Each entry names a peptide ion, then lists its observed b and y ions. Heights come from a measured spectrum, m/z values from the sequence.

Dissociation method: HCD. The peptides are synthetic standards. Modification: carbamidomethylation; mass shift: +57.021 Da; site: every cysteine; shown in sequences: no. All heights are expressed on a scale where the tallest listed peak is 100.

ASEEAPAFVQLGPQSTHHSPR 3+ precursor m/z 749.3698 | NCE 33
- 159.076/10 = b2
- 175.119/5 = y1
- 272.172/15 = y2
- 288.119/7 = b3
- 317.164/4 = y5^2
- 359.204/23 = y3
- 417.162/23 = b4
- 488.199/8 = b5
- 496.263/17 = y4
- 523.760/7 = y9^2
- 552.271/18 = y10^2
- 608.813/16 = y11^2
- 633.322/10 = y5
- 672.842/10 = y12^2
- 722.376/20 = y13^2
- 734.369/6 = y6
- 795.910/18 = y14^2
- 821.401/9 = y7
- 831.429/11 = y15^2
- 879.955/100 = y16^2
- 915.474/19 = y17^2
- 949.460/2 = y8
- 979.995/7 = y18^2
- 1044.516/2 = y19^2
- 1046.513/28 = y9
- 1103.534/56 = y10
- 1216.618/23 = y11
- 1344.677/14 = y12
- 1443.745/5 = y13

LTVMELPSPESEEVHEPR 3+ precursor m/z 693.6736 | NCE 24
- 215.139/12 = b2
- 272.172/6 = y2
- 314.207/3 = b3
- 401.214/1 = y3
- 445.248/3 = b4
- 574.291/7 = b5
- 604.781/13 = y10^2
- 637.342/1 = y5
- 648.297/3 = y11^2
- 687.375/13 = b6
- 696.823/100 = y12^2
- 753.365/29 = y13^2
- 817.886/26 = y14^2
- 883.407/41 = y15^2
- 932.941/26 = y16^2
- 983.465/3 = y17^2
- 1208.554/3 = y10
- 1392.639/2 = y12

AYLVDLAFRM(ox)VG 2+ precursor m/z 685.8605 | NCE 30
- 175.108/5 = y2
- 235.108/100 = b2
- 322.143/3 = y3
- 348.192/73 = b3
- 447.260/7 = b4
- 478.244/13 = y4
- 525.293/2 = b9^2
- 562.287/6 = b5
- 598.810/1 = b10^2
- 625.313/27 = y5
- 675.371/2 = b6
- 696.350/36 = y6
- 746.408/4 = b7
- 809.434/25 = y7
- 924.461/68 = y8
- 1023.529/39 = y9
- 1049.578/4 = b9
- 1136.613/16 = y10
- 1196.613/4 = b10

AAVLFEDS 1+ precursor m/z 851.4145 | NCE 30
- 106.050/3 = y1
- 143.081/5 = b2
- 221.077/6 = y2
- 242.150/100 = b3
- 350.119/8 = y3
- 355.234/32 = b4
- 497.188/9 = y4
- 502.302/7 = b5
- 610.272/3 = y5
- 631.345/2 = b6

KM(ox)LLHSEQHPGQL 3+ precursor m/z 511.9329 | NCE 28
- 132.102/14 = y1
- 260.160/12 = y2
- 317.182/6 = y3
- 320.186/29 = b5^2
- 363.702/8 = b6^2
- 414.235/100 = y4
- 428.223/8 = b7^2
- 448.217/6 = y8^2
- 492.253/8 = b8^2
- 502.306/12 = b4
- 516.747/6 = y9^2
- 560.782/96 = b9^2
- 609.308/2 = b10^2
- 629.831/8 = y11^2
- 637.819/22 = b11^2
- 639.365/6 = b5
- 679.352/4 = y6
- 701.848/22 = b12^2
- 703.348/18 = y12^2
- 808.395/4 = y7
- 895.427/14 = y8
- 983.498/6 = b8

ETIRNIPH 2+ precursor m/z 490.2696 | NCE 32
- 156.077/38 = y1
- 231.098/3 = b2
- 253.130/72 = y2
- 307.666/3 = b5^2
- 364.208/5 = b6^2
- 366.214/1 = y3
- 375.224/2 = y6^2
- 412.735/2 = b7^2
- 425.748/7 = y7^2
- 500.283/8 = b4
- 614.326/65 = b5
- 636.358/5 = y5
- 727.410/100 = b6
- 749.442/8 = y6
- 824.462/4 = b7
- 850.489/3 = y7

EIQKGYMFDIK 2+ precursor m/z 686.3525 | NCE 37
- 147.113/94 = y1
- 243.134/13 = b2
- 260.197/100 = y2
- 371.193/8 = b3
- 375.224/18 = y3
- 499.287/2 = b4
- 501.260/3 = y8^2
- 522.292/25 = y4
- 621.831/2 = y10^2
- 653.333/18 = y5
- 719.372/6 = b6
- 816.396/8 = y6
- 850.413/3 = b7
- 873.417/56 = y7
- 1001.512/27 = y8
- 1129.571/3 = y9

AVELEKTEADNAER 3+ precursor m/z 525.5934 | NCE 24
- 171.113/20 = b2
- 300.155/5 = b3
- 338.156/1 = y6^2
- 375.199/2 = y3
- 489.242/4 = y4
- 517.249/8 = y9^2
- 581.770/10 = y10^2
- 604.269/3 = y5
- 638.312/24 = y11^2
- 675.306/3 = y6
- 702.834/100 = y12^2
- 752.368/3 = y13^2
- 804.348/2 = y7
- 905.396/4 = y8